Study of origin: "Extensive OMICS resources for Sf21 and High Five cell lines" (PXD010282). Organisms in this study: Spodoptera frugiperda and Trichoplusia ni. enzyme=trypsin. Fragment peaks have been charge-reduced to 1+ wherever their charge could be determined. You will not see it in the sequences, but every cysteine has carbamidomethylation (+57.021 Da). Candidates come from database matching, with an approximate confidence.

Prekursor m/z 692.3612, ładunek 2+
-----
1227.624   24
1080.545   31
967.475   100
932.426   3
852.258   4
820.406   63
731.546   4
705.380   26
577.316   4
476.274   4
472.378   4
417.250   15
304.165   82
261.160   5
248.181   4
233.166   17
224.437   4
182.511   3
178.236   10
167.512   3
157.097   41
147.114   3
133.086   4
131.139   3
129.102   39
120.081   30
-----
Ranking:
1. (+43.01)-IFLFDGATSELK | 0.85
2. something else | 0.15
Monoisotopic mass: 1382.7082 Da
Backbone bonds with an ion: 8 of 11
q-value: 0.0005
Neutral mass: 1382.708 Da
Ion assignments:
-----
1227.624   24 = y11+
1080.545   31 = y10+
967.475   100 = y9+
932.426   3 = ?
852.258   4 = ?
820.406   63 = y8+
731.546   4 = ?
705.380   26 = y7+
577.316   4 = y5+
476.274   4 = y4+
472.378   4 = ?
417.250   15 = b3+
304.165   82 = b2+
261.160   5 = int. FL
248.181   4 = ?
233.166   17 = int. FL-CO
224.437   4 = ?
182.511   3 = ?
178.236   10 = ?
167.512   3 = ?
157.097   41 = b1+
147.114   3 = y1+
133.086   4 = ?
131.139   3 = ?
129.102   39 = a1+
120.081   30 = imm. F
-----